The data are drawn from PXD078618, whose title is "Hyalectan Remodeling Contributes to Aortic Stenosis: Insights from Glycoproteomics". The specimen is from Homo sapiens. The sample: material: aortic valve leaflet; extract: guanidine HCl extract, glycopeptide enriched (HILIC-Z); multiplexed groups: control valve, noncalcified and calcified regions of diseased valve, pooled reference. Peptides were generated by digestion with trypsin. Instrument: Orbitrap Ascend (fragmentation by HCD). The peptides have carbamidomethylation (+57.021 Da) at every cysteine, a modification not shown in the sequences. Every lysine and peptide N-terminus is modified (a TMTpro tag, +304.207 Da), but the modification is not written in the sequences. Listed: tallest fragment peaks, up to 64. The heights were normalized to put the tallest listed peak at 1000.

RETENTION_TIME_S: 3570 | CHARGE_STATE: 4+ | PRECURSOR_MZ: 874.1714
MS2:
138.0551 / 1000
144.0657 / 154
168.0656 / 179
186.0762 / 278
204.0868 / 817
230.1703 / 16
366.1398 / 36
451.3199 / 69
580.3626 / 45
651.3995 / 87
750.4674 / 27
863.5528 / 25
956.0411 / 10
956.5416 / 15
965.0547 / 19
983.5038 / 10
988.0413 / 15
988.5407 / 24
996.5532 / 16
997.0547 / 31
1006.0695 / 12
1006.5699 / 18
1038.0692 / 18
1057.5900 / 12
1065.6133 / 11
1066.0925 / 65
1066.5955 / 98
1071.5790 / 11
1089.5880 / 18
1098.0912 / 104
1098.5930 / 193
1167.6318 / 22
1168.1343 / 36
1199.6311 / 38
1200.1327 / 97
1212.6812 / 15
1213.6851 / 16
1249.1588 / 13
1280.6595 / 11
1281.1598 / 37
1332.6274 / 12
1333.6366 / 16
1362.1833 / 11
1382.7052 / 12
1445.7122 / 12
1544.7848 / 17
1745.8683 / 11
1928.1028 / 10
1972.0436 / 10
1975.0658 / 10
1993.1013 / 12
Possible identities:
1. N[Glycan:HexNAc5Hex3]M[Oxidation]TLFSDLVAEK	90%
Modified residues: an N-glycan of composition HexNAc5Hex3 on N1 and oxidation on M2
Formula: C134[13C]14H243N21[15N]4O67S
Monoisotopic mass: 3492.6448 Da
Share of listed intensity explained: 84%
Peak annotations:
451.3199 y1
580.3626 y2
651.3995 y3
750.4674 y4
863.5528 y5
1065.6133 y7
1212.6812 y8
138.0551 HexNAc fragment oxonium
144.0657 HexNAc fragment oxonium
168.0656 HexNAc-2H2O oxonium
186.0762 HexNAc-H2O oxonium
204.0868 HexNAc oxonium
366.1398 HexHexNAc oxonium
996.5532 Y0^2
1098.0912 Y1^2
1199.6311 Y2^2
1280.6595 Y3^2
997.0547 Y0^2 iso1
1098.5930 Y1^2 iso1
1200.1327 Y2^2 iso1
1213.6851 y8 iso1